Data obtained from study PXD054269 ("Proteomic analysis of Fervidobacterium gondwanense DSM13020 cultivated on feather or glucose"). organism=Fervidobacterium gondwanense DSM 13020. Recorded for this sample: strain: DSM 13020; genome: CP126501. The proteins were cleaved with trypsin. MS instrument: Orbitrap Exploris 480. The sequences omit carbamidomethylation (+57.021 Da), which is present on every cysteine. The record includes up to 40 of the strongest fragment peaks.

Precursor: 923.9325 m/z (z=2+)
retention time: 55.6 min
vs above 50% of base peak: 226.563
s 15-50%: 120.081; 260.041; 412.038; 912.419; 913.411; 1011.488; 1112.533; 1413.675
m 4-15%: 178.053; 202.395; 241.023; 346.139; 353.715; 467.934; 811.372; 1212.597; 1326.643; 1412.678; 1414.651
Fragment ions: 811.37: y7, 912.42: y8 +T, 1011.49: y9 +V, 1112.53: y10 +T, 1412.68: y13 +SNV, 346.14: b3-H2O, 120.08: immonium F, 1413.68: y13 13C
Leading candidate: ESFASNVTVTSNFSNSR
Probability: 0.90
PTMs: none | Chemical formula: C77H119N23O30 | Calculated mass: 1845.8493 Da | Precursor mass error: +0.6 ppm | Matched intensity: 40% | Source protein: GLUG domain-containing protein (SAMN02745226_00307, A0A1M7RXU6) | Precursor neutral mass: 1845.850 Da